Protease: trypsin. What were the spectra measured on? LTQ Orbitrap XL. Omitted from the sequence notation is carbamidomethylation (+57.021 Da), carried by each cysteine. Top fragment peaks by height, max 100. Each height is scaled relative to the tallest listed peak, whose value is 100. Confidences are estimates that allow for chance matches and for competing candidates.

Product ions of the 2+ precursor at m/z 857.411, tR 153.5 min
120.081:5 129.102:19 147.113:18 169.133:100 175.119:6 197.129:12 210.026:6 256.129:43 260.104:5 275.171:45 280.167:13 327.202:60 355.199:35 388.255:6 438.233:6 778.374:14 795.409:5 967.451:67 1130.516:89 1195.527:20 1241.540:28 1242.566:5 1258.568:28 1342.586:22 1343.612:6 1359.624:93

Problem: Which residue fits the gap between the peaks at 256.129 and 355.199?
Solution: They sit 99.070 apart, and that matches valine (V) (residue mass 99.068).

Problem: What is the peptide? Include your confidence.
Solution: {"TGPVTQYGDMQ(+0.98)FIGAK": "95%"}

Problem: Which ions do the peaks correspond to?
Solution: 120.08 -> immonium F, 129.10 -> y1-18, 147.11 -> y1, 169.13 -> PV-28 internal, 197.13 -> PV internal, 256.13 -> b3, 275.17 -> y3, 327.20 -> a4, 355.20 -> b4, 388.26 -> y4, 438.23 -> b5-18, 778.37 -> y14^2, 795.41 -> y7, 967.45 -> y9, 1130.52 -> y10, 1241.54 -> y11-17, 1258.57 -> y11, 1342.59 -> y12-17, 1359.62 -> y12

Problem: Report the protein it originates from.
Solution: Branched-chain amino acids ABC transporter-periplasmic leucine binding subunit (livK, Q88NR4), residues 35 to 50.

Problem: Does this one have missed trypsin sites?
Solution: Count: 0.